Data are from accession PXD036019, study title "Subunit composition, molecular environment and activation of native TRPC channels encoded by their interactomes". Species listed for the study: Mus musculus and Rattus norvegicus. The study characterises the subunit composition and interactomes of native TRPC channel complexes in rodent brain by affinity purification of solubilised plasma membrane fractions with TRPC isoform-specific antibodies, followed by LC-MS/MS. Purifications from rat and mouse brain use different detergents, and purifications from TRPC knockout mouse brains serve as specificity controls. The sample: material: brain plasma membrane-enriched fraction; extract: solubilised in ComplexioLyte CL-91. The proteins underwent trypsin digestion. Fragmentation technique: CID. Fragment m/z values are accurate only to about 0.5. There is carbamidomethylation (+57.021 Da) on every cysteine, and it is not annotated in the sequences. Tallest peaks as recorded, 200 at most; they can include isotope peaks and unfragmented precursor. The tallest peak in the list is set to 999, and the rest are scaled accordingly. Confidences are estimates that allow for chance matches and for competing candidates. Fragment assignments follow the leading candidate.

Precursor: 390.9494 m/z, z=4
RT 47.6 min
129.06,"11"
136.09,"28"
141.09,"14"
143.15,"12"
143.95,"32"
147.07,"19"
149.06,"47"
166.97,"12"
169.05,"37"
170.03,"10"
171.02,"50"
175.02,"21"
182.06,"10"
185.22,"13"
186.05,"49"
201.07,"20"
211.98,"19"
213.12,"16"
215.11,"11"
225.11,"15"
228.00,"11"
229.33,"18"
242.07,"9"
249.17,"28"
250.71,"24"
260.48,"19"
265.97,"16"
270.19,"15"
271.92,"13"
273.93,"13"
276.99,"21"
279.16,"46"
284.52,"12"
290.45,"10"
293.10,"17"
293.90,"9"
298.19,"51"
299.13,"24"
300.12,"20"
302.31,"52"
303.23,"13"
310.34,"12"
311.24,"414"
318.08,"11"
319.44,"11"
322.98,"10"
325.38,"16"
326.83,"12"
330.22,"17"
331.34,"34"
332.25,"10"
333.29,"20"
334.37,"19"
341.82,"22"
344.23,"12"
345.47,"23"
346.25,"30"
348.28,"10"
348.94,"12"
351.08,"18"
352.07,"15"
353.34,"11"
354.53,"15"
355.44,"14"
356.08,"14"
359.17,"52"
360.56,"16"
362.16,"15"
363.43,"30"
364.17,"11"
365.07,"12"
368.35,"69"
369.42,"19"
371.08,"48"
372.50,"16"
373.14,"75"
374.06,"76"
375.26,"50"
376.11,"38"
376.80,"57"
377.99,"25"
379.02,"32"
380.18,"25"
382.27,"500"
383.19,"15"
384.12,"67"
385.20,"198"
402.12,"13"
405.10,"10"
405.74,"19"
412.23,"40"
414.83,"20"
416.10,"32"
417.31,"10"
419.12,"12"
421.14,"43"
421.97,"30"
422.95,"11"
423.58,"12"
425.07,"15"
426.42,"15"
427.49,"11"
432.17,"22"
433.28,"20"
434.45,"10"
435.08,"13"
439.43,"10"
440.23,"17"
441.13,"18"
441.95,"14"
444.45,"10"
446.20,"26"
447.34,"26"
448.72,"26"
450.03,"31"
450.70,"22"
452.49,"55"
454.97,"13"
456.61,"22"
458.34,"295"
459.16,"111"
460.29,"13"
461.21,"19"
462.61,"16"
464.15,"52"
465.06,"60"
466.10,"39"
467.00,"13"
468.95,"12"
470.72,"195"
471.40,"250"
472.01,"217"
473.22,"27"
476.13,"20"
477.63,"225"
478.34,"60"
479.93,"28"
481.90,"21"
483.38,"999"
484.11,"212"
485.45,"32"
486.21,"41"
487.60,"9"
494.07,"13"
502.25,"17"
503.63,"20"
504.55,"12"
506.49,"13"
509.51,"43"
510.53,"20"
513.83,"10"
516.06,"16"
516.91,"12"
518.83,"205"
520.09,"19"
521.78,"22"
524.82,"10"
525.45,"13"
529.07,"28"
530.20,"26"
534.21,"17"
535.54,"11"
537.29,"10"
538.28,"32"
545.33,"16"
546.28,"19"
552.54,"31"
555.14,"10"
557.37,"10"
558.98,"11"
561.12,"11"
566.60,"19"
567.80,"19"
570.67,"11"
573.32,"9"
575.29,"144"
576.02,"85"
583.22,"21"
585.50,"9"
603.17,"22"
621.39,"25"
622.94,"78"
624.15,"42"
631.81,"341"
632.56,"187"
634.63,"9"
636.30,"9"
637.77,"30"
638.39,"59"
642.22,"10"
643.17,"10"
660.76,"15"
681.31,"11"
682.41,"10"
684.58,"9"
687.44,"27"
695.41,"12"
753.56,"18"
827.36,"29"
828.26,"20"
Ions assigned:
| m/z | ion |
|---|---|
| 458.34 | y4 |
| 621.39 | y5 +Y |
| 311.24 | y5 2+ |
| 518.83 | y8 2+ +HYD |
| 575.29 | y9 2+ +I |
| 631.81 | y10 2+ +L |
| 483.38 | y12 3+ +GQ |
| 171.02 | b2 +IG |
| 412.23 | b4 +QL |
| 470.72 | b8 2+ |
| 136.09 | imm(Y) |
| 459.16 | y4 13C |
First choice: IGQLIHYDYSSHK
Reliability: 0.99
Modified residues: none
Monoisotopic mass: 1559.7732 Da
Intensity explained: 33%
Bonds covered: 7 of 12
Stretches of unproven order: H6-D8, S10-K13